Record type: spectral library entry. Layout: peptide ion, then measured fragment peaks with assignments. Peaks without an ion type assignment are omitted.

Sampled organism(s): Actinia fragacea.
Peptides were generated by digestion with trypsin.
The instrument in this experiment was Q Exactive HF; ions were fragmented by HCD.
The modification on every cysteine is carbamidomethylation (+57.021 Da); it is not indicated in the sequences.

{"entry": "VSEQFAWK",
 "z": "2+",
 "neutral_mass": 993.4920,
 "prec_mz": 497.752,
 "moz": [101.071, 102.055, 120.080, 129.102, 130.086, 147.112, 159.091, 159.112, 169.096, 187.107, 298.138, 333.190, 345.139, 404.226, 489.237, 492.207, 551.294, 662.327, 679.351, 790.380, 808.392, 877.411, 895.424],
 "I": [28, 29, 69, 100, 21, 43, 27, 92, 15, 55, 9, 45, 10, 24, 11, 10, 34, 13, 23, 9, 32, 8, 88],
 "assignment": ["imm Q", "imm E", "imm F", "y1-18", "y1-17", "y1", "imm W", "a2", "b2-18", "b2", "b3-18", "y2", "int(SEQ)", "y3", "prec-17^2", "int(SEQF)", "y4", "y5-17", "y5", "y6-18", "y6", "y7-18", "y7"]}
Estimated confidence: confident, 99%

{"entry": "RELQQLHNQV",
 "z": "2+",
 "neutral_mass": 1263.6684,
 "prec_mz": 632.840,
 "moz": [101.072, 102.056, 110.072, 228.135, 229.118, 453.252, 497.247, 510.272, 527.295, 574.302, 624.325, 655.353, 740.441, 768.437, 877.501, 905.491, 1019.541],
 "I": [39, 32, 100, 25, 28, 38, 17, 81, 15, 64, 36, 38, 47, 73, 20, 54, 14],
 "assignment": ["imm Q", "imm E", "imm H", "y2-18", "y2-17", "b7^2", "y4", "b8^2", "b4", "b9^2", "prec-17^2", "b5", "a6", "b6", "a7", "b7", "b8"]}
Estimated confidence: confident, 99%